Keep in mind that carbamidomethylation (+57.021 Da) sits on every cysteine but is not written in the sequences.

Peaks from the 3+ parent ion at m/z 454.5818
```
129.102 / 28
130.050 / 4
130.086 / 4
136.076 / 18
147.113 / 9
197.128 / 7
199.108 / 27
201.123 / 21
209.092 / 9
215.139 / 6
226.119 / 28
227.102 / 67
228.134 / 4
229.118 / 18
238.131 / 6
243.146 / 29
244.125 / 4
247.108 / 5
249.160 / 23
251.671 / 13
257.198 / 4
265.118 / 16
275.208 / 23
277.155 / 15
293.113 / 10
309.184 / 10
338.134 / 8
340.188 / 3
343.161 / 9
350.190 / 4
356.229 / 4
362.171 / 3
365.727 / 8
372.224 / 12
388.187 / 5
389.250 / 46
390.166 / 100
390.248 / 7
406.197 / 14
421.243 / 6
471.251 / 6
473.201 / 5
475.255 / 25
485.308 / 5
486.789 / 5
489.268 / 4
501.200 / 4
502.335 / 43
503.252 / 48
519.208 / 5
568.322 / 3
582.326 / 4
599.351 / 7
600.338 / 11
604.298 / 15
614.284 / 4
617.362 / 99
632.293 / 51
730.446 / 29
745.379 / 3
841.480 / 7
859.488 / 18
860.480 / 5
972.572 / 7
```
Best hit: PEYLEIDINKK (99%)
Molecular formula: C62H100N14O20; Monoisotopic mass: 1360.7238 Da; Backbone bonds with an ion: 9 of 10; Observed mass: 1360.724 Da
Peak assignments: y1-H2O 129.102, y1-NH3 130.086, imm Y 136.076, y1 147.113, a2 199.108, internal ID-CO 201.123, b2-H2O 209.092, b2 227.102, internal IN 228.134, internal ID 229.118, internal NK 243.146, internal YL-CO 249.160, y4^2+ 251.671, y2-H2O 257.198, internal EY-CO 265.118, y2 275.208, internal YL 277.155, internal EY 293.113, y5^2+ 309.184, internal DIN 343.161, internal INK 356.229, a3 362.171, y6^2+ 365.727, y3-NH3 372.224, internal EYL-H2O 388.187, y3 389.250, b3 390.166, internal EYL 406.197, y7-H2O^2+ 421.243, a4 475.255, y4-NH3 485.308, y8^2+ 486.789, y4 502.335, b4 503.252, y9^2+ 568.322, y5-H2O 599.351, y5-NH3 600.338, a5 604.298, b5-H2O 614.284, y5 617.362, b5 632.293, y6 730.446, b6 745.379, y7-H2O 841.480, y7 859.488, y8 972.572

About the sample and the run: Ion dissociation was performed by HCD. Material: synthetic peptides.